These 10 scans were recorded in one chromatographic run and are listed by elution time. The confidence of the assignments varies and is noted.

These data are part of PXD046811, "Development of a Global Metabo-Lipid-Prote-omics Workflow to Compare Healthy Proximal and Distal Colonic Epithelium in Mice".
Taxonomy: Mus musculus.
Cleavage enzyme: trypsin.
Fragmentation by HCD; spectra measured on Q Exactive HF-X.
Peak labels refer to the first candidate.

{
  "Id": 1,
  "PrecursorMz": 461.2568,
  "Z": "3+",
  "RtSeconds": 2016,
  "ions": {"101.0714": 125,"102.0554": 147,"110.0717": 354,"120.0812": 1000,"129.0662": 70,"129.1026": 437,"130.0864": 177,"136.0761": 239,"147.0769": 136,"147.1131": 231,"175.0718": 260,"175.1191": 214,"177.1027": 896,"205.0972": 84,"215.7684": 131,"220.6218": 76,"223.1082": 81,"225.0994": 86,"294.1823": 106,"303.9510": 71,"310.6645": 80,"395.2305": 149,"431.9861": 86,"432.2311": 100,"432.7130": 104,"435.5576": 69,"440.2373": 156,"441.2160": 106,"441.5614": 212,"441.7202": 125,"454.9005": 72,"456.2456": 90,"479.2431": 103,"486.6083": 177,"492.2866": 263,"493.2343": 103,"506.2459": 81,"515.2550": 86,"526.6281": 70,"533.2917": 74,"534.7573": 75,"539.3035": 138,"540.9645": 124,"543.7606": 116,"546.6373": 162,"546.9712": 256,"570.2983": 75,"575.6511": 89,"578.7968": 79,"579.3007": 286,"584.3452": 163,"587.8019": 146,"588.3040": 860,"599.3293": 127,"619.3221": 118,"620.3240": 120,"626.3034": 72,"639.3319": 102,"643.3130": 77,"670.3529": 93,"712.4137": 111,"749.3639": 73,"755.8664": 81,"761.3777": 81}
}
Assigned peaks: 101.0714 [immonium Q], 110.0717 [immonium H], 175.1191 [y1+], 220.6218 [y3++], 440.2373 [y3+], 539.3035 [y4+], 599.3293 [b5+], 670.3529 [y5+], 712.4137 [b6+]
Leading candidate: RQVQSLMVHQR (0.90)
Chemical formula: C57H100N22O16S
Share of listed intensity explained: 13%
Bond coverage: 5 of 10
Stretches of unproven order: R1-S5, H9-Q10

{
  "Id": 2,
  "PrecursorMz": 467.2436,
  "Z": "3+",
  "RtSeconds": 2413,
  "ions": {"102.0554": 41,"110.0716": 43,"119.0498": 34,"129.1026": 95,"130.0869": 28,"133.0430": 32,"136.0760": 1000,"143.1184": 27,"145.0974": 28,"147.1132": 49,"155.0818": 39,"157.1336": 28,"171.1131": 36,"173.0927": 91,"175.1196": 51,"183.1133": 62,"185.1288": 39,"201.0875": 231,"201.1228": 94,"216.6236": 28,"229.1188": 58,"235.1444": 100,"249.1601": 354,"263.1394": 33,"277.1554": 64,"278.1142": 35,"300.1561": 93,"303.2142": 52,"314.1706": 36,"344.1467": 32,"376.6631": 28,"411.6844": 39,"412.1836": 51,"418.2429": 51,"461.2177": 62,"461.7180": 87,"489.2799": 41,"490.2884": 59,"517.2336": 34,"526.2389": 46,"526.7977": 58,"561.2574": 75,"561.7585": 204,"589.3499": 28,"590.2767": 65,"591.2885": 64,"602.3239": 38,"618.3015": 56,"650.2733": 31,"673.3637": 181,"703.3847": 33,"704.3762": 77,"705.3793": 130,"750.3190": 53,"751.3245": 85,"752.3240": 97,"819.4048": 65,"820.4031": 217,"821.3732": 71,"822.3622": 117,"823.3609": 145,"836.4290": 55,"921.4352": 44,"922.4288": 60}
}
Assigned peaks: 129.1026 [y1-H2O+], 130.0869 [y1-NH3+], 147.1132 [y1+], 752.3240 [b7+], 823.3609 [b8+], 922.4288 [b9+]
Leading candidate: LTDM[Oxidation]STSAVFALK (0.60)

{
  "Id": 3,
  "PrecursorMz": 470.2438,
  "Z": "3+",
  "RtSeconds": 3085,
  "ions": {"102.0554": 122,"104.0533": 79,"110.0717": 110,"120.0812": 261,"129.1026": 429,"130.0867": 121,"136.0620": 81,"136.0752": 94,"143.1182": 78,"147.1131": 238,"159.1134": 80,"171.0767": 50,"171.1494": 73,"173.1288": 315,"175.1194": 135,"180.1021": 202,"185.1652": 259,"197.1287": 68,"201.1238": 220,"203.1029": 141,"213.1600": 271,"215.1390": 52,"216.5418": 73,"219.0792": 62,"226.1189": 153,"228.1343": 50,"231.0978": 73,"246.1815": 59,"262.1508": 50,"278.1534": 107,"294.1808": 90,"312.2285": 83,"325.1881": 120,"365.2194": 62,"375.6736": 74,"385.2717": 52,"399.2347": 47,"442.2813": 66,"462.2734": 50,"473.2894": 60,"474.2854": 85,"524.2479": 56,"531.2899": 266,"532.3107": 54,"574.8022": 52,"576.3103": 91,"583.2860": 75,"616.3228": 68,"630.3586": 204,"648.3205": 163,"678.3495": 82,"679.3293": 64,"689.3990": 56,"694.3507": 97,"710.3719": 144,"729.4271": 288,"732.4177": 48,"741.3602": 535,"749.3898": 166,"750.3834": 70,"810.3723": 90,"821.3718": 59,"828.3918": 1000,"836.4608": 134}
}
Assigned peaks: 102.0554 [immonium E], 104.0533 [immonium M], 129.1026 [y1-H2O+], 130.0867 [y1-NH3+], 147.1131 [y1+], 197.1287 [b2-CH4SO+], 278.1534 [y2+], 462.2734 [y4+], 574.8022 [y11++], 616.3228 [y12-CH4SO++], 648.3205 [y12++], 678.3495 [y6+], 749.3898 [y7+]
Leading candidate: IM[Oxidation]GDKVASEALMK (0.90)
Chemical formula: C59H105N15O20S2
Share of listed intensity explained: 20%
Bond coverage: 7 of 12
Stretches of unproven order: G3-V6, S8-E9, A10-L11

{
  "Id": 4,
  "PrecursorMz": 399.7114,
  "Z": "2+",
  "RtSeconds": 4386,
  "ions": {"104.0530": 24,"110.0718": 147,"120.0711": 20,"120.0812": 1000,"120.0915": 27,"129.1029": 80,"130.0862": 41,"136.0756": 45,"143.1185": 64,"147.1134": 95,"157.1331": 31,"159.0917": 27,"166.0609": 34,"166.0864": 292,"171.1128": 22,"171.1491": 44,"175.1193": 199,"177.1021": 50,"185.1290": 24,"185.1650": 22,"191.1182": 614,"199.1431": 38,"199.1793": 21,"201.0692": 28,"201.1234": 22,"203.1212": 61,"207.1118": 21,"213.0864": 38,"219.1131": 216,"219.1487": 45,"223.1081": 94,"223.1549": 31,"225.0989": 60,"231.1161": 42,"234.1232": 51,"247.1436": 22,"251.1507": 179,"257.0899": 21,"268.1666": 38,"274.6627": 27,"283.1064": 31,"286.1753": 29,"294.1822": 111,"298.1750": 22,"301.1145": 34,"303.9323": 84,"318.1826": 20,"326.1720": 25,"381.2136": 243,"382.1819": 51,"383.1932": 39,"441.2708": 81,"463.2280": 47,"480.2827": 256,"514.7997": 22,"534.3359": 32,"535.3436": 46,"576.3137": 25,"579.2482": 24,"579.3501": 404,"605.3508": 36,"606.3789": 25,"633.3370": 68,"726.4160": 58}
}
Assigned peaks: 110.0718 [immonium H], 120.0812 [immonium F], 166.0864 [y1+], 223.1081 [y2+], 223.1549 [a2+], 251.1507 [b2+], 326.1720 [int PDL], 383.1932 [int PDLG], 463.2280 [b4+], 576.3137 [b5+], 633.3370 [b6+]
Leading candidate: LHPDLGF (0.90)
Chemical formula: C38H55N9O10
Share of listed intensity explained: 34%
Bond coverage: 4 of 6
Stretches of unproven order: L1-H2, P3-D4
Further peaks fit a co-eluting peptide: AFVVSFK/2 at m/z 399.23, with 147.1134 [y1+], 219.1131 [b2+], 294.1822 [y2+], 318.1826 [b3+], 381.2136 [y3+], 480.2827 [y4+], 579.3501 [y5+], 726.4160 [y6+]

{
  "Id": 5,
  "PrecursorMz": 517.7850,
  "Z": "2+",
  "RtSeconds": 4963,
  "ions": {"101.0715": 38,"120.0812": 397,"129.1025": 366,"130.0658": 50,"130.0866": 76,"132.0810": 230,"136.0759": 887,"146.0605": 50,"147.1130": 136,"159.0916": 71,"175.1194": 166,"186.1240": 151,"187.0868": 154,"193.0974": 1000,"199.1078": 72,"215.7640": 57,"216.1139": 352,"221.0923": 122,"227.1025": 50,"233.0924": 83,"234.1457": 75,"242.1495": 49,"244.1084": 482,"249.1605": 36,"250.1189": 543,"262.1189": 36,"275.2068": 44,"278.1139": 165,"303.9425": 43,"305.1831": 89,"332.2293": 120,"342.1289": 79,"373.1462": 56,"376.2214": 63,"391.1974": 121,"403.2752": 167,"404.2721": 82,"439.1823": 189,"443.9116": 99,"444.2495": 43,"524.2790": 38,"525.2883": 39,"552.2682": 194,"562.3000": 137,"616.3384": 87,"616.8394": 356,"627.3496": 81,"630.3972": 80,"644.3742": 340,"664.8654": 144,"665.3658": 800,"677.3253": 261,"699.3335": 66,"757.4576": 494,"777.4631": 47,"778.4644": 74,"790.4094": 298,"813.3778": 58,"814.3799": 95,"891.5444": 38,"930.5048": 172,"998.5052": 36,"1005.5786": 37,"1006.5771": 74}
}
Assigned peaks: 101.0715 [immonium Q], 136.0759 [immonium Y], 175.1194 [y1+], 250.1189 [a2+], 278.1139 [b2+], 391.1974 [b3+], 627.3496 [y5-NH3+], 644.3742 [y5+], 757.4576 [y6+]
Leading candidate: NYLQLLDR (0.85)
Chemical formula: C46H75N13O14
Share of listed intensity explained: 25%
Bond coverage: 3 of 7
Stretches of unproven order: N1-Y2, Q4-D7
Further peaks fit a co-eluting peptide: GYPPEDIFNLAGKK/3 at m/z 516.94, with 147.1130 [y1+], 221.0923 [b2+], 275.2068 [y2+], 332.2293 [y3+], 630.3972 [y6+], 777.4631 [y7+], 1005.5786 [y9+]

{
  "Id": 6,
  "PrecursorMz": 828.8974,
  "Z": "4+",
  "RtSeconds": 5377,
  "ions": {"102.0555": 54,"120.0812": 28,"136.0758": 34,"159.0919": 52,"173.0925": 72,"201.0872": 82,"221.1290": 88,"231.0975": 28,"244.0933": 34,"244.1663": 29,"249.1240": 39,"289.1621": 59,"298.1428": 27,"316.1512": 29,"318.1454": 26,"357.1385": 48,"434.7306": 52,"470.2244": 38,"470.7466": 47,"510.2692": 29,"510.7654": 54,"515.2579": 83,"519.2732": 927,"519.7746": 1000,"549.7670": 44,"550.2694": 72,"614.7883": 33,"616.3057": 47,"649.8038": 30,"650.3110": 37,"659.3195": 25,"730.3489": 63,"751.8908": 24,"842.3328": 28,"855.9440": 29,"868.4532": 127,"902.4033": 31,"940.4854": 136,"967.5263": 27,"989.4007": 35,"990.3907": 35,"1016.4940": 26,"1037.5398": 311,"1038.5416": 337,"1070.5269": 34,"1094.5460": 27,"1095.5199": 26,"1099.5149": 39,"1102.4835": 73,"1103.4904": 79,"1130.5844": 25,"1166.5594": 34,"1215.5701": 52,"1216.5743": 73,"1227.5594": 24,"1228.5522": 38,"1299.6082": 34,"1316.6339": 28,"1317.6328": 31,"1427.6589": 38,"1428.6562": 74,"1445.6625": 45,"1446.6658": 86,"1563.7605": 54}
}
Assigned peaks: 102.0555 [immonium E], 136.0758 [immonium Y], 159.0919 [immonium W], 244.1663 [y2+], 855.9440 [y15++], 1563.7605 [y27++]
Leading candidate: VSDSC[Carbamidomethyl]NNGNLINWQALNYEDNGYVVTKPK (0.60)

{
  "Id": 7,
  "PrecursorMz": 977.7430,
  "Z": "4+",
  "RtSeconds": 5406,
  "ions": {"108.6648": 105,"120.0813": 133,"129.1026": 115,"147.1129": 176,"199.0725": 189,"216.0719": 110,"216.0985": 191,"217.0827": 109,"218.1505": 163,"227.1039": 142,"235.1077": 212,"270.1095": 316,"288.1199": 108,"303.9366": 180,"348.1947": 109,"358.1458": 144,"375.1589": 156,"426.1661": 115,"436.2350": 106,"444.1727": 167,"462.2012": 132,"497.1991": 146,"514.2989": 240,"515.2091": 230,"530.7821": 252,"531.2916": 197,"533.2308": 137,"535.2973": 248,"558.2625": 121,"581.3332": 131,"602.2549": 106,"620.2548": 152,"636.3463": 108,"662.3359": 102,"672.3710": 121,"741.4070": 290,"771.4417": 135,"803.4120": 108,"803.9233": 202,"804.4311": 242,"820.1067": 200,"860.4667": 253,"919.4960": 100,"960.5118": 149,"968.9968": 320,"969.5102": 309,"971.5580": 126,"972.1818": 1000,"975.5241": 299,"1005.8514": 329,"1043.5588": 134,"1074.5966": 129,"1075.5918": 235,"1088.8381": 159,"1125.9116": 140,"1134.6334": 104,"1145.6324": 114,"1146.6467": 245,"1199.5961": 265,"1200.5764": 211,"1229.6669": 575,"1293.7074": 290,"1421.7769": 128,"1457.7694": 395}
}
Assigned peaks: 129.1026 [y1-H2O+], 147.1129 [y1+], 199.0725 [b2-H2O+], 217.0827 [b2+], 227.1039 [int PE], 270.1095 [b3-H2O+], 288.1199 [b3+], 358.1458 [int PEM], 375.1589 [b4+], 444.1727 [b5-H2O+], 462.2012 [int SC[Carbamidomethyl]LT], 514.2989 [y5+], 515.2091 [b6-H2O+], 533.2308 [b6+], 620.2548 [b7+], 636.3463 [y12++], 672.3710 [y7+], 741.4070 [y14++], 771.4417 [y8+], 820.1067 [y23+++], 971.5580 [y10+], 972.1818 [y27+++], 1005.8514 [y28+++], 1043.5588 [y29+++], 1125.9116 [y31+++], 1134.6334 [y11+], 1229.6669 [y23++], 1457.7694 [y27++]
Leading candidate: DTASSASC[Carbamidomethyl]LTPEMVPEVHAISKDPLHYSIVSAPAAQK (0.90)
Chemical formula: C169H271N45O57S2
Share of listed intensity explained: 49%
Bond coverage: 17 of 36
Stretches of unproven order: D1-T2, S5-A6, P11-V14, P15-D23, P24-L25, S28-I29, S31-A32, P33-Q36
Further peaks fit a co-eluting peptide: SFIGQQFAVGSHIYSIAK/2 at m/z 977.02, with 218.1505 [y2+], 235.1077 [b2+], 348.1947 [b3+], 581.3332 [y5+], 975.5241 [y9+], 1074.5966 [y10+], 1145.6324 [y11+]

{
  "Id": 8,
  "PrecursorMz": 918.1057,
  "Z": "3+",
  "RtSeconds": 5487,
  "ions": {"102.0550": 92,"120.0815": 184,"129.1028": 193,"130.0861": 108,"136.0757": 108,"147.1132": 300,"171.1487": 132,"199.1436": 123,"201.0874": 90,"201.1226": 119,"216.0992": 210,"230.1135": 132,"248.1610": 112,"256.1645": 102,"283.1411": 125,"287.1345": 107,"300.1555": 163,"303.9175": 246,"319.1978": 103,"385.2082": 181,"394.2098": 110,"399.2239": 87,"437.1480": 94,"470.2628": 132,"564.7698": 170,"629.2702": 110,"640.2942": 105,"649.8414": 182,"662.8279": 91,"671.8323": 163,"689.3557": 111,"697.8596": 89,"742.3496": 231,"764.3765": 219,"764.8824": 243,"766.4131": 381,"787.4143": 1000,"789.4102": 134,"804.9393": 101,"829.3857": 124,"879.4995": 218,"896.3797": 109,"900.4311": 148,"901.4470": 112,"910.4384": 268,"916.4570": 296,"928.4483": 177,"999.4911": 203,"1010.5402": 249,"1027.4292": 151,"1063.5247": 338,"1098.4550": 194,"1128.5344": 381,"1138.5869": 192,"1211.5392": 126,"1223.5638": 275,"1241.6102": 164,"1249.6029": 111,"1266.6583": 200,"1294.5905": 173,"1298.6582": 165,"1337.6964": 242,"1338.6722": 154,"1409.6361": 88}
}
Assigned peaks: 102.0550 [immonium E], 129.1028 [y1-H2O+], 130.0861 [y1-NH3+], 147.1132 [y1+], 689.3557 [b13-NH3++], 697.8596 [b13++], 896.3797 [y8+], 1027.4292 [y9+], 1098.4550 [y10+], 1211.5392 [y11+], 1294.5905 [b24-H2O++]
Leading candidate: KNQLAAQIQEAQAM[Oxidation]LAMDTSETSEK (0.90)
Chemical formula: C112H190N32O44S2
Share of listed intensity explained: 14%
Bond coverage: 6 of 24
Stretches of unproven order: K1-A13, D18-E24
Further peaks fit a co-eluting peptide: VVGELAQQMIGYNLATK/2 at m/z 917.99, with 199.1436 [b2+], 248.1610 [y2+], 256.1645 [b3+], 319.1978 [y3+], 385.2082 [b4+], 1138.5869 [y10+]

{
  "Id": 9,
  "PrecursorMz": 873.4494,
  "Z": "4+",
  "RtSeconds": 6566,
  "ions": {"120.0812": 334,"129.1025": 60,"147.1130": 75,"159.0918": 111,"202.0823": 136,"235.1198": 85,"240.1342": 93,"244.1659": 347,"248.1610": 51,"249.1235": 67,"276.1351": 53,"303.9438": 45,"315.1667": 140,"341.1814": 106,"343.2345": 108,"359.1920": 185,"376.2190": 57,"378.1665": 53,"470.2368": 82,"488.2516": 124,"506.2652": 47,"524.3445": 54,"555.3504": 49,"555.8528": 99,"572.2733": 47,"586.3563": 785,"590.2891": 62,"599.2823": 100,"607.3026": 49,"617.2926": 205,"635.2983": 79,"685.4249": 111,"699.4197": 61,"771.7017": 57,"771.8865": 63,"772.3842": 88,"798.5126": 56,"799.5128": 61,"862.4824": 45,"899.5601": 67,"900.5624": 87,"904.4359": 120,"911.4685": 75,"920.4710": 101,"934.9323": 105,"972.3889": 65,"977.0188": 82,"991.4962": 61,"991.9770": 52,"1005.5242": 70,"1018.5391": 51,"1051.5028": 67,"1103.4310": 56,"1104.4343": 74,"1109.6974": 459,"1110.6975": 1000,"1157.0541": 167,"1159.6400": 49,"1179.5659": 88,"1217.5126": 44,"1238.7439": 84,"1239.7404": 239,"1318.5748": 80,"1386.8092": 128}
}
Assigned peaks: 120.0812 [immonium F], 129.1025 [y1-H2O+], 147.1130 [y1+], 159.0918 [immonium W], 235.1198 [b2+], 244.1659 [y2+], 343.2345 [y3+], 699.4197 [y6+], 771.8865 [b14++], 772.3842 [b14++ iso1], 862.4824 [y7+], 911.4685 [b17-H2O++], 920.4710 [b17++], 977.0188 [b18++], 1005.5242 [b19++]
Leading candidate: HPQELLASADFHPVPSIIGFNNDEYGWIVPK (0.90)
Chemical formula: C163H236N40O46
Share of listed intensity explained: 22%
Bond coverage: 10 of 30
Stretches of unproven order: H1-P2, Q3-V14, P15-I17, F20-E24, G26-I28
Further peaks fit a co-eluting peptide: GSLTFEPLTLVPIQTK/2 at m/z 872.50, with 248.1610 [y2+], 359.1920 [b4+], 376.2190 [y3+], 506.2652 [b5+], 586.3563 [y5+], 685.4249 [y6+], 798.5126 [y7+], 899.5601 [y8+], 1109.6974 [y10+], 1238.7439 [y11+]

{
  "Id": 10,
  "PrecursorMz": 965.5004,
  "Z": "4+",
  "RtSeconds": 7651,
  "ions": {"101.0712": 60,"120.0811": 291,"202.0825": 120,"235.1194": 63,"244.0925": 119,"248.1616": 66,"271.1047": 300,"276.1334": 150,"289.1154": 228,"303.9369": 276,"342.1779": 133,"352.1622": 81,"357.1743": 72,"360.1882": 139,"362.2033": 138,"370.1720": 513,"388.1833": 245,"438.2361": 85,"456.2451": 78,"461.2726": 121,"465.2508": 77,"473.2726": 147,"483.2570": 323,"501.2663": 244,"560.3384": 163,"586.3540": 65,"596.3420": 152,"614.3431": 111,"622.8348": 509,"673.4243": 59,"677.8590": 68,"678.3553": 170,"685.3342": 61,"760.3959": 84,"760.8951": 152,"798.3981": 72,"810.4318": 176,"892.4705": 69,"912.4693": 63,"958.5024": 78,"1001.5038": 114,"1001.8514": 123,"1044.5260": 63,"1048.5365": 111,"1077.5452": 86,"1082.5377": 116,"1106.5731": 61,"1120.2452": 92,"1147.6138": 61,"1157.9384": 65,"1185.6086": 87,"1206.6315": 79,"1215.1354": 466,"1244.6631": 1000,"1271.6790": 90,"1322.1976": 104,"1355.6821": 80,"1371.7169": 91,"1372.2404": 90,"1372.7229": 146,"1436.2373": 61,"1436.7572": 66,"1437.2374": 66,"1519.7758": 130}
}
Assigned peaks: 101.0712 [immonium Q], 120.0811 [immonium F], 202.0825 [b3+], 235.1194 [int PH], 244.0925 [int NE], 248.1616 [y2+], 271.1047 [b4-H2O+], 276.1334 [int FQ], 289.1154 [b4+], 357.1743 [int LNE], 360.1882 [a5+], 362.2033 [y3+], 370.1720 [b5-H2O+], 388.1833 [b5+], 461.2726 [y4+], 473.2726 [a6+], 483.2570 [b6-H2O+], 501.2663 [b6+], 560.3384 [y5+], 586.3540 [a7+], 596.3420 [b7-H2O+], 614.3431 [b7+], 622.8348 [y11++], 673.4243 [y6+], 677.8590 [y12-H2O++], 678.3553 [y12-NH3++], 685.3342 [int PSSYHI], 760.3959 [y13++], 760.8951 [y13++ iso1], 810.4318 [y22+++], 1001.5038 [y27+++], 1044.5260 [y28+++], 1048.5365 [y19++], 1082.5377 [y29+++], 1120.2452 [y30+++], 1147.6138 [y10+], 1157.9384 [y31+++], 1206.6315 [y22-NH3++], 1215.1354 [y22++], 1244.6631 [y11+], 1271.6790 [y23++], 1322.1976 [y24++], 1355.6821 [y12-NH3+], 1371.7169 [y25++], 1372.7229 [y12+], 1436.2373 [y26++], 1519.7758 [y13+]
Leading candidate: SGGSVLLNEMEVTLPHVAASFSIFQPSSYHIVVNTK (0.99)
Chemical formula: C174H272N44O53S
Share of listed intensity explained: 83%
Bond coverage: 22 of 35
Stretches of unproven order: S1-G3, P15-V17, A18-I23, S27-H30, T35-K36